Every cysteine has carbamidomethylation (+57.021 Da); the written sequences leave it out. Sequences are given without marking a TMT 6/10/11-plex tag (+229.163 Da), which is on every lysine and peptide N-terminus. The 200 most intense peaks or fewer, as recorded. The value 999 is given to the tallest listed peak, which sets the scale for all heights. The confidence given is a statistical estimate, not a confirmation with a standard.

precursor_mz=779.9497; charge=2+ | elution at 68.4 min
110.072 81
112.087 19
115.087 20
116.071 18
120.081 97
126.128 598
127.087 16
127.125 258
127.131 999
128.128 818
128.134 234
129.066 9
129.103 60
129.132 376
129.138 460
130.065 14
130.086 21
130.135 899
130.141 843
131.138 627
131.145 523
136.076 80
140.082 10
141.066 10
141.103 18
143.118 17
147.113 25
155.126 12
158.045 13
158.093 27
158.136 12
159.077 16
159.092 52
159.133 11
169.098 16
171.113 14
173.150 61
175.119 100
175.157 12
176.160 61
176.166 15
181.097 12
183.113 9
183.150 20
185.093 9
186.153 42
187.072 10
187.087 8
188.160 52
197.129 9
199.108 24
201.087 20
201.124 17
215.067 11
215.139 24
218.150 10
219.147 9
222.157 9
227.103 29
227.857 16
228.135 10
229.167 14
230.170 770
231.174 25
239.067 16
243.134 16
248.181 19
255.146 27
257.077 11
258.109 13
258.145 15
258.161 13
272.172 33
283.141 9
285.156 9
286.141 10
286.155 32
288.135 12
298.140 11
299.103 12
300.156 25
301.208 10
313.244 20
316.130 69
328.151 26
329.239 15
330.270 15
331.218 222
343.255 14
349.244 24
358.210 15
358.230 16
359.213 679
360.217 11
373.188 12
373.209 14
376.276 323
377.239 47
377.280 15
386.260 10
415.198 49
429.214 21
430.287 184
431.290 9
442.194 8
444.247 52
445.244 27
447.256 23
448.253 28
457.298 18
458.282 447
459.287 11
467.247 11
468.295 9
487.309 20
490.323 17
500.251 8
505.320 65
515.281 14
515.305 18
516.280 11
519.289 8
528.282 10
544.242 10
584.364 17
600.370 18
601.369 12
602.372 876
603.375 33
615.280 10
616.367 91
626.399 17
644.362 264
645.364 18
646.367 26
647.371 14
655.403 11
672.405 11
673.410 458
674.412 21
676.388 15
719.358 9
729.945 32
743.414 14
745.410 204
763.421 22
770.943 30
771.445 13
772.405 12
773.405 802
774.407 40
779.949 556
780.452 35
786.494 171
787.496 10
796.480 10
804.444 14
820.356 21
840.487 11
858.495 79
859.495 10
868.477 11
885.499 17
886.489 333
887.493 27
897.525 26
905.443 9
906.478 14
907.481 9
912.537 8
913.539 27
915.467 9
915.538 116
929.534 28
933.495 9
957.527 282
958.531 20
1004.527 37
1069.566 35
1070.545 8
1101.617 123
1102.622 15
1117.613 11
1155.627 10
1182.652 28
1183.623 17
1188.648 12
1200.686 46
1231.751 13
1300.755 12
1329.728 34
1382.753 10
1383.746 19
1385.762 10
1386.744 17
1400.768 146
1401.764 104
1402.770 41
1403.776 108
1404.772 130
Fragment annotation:
m/z 376.276: y1 +K
m/z 505.320: y2 +E
m/z 602.372: y3 +P
m/z 673.410: y4 +A
m/z 786.494: y5 +I
m/z 915.538: y6 +E
m/z 1101.617: y7 +W
m/z 1200.686: y8 +V
m/z 359.213: b1 +E
m/z 458.282: b2 +V
m/z 644.362: b3 +W
m/z 773.405: b4 +E
m/z 886.489: b5 +I
m/z 957.527: b6 +A
m/z 1183.623: b8 +PE
m/z 487.309: y2-H2O
m/z 584.364: y3-H2O
m/z 655.403: y4-H2O
m/z 897.525: y6-H2O
m/z 868.477: b5-H2O
m/z 331.218: a1
m/z 430.287: a2
m/z 616.367: a3
m/z 745.410: a4
m/z 858.495: a5
m/z 929.534: a6
m/z 1155.627: a8
m/z 770.943: p-H2O(2+)
m/z 779.949: p(2+)
m/z 141.103: internal-AP-CO
m/z 169.098: internal-AP
m/z 199.108: internal-PE-CO
m/z 215.139: internal-EI-CO
m/z 227.103: internal-PE
m/z 243.134: internal-EI
m/z 258.161: internal-VW-CO
m/z 286.155: internal-VW
m/z 288.135: internal-WE-CO
m/z 298.140: internal-APE
m/z 316.130: internal-WE
m/z 415.198: internal-VWE
m/z 429.214: internal-WEI
m/z 500.251: internal-WEIA
m/z 528.282: internal-VWEI
m/z 159.092: Imm-W
m/z 230.170: whole tag
m/z 126.128: reporter ion
m/z 127.125: reporter ion
m/z 127.131: reporter ion
m/z 128.128: reporter ion
m/z 128.134: reporter ion
m/z 129.132: reporter ion
m/z 129.138: reporter ion
m/z 130.135: reporter ion
m/z 130.141: reporter ion
m/z 131.138: reporter ion
m/z 131.145: reporter ion
m/z 231.174: whole tag isotope
m/z 360.217: b1 isotope
m/z 377.280: y1 isotope
m/z 431.290: a2 isotope
m/z 459.287: b2 isotope
m/z 603.375: y3 isotope
m/z 645.364: b3 isotope
m/z 674.412: y4 isotope
m/z 771.445: p-H2O(2+) isotope
m/z 774.407: b4 isotope
m/z 780.452: p(2+) isotope
m/z 787.496: y5 isotope
m/z 859.495: a5 isotope
m/z 887.493: b5 isotope
m/z 958.531: b6 isotope
m/z 1102.622: y7 isotope
Best candidate: EVWEIAPEK
Conf.: 99%
Other candidates: none found
Modifications: only the fixed ones; Molecular formula: C67[13C]8H117N13[15N]2O20; Calculated monoisotopic mass: 1557.8808 Da; Intensity explained: 83%; Cleavages seen: 8 of 8

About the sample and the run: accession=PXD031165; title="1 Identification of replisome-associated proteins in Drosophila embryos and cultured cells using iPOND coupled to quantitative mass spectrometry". This one is from Drosophila melanogaster. The sample: extract: iPOND streptavidin pull-down of EdU-labelled nascent chromatin; multiplexed conditions: EdU pulse and thymidine chase replicates. Proteolysis was carried out with trypsin. Fragmentation type: HCD.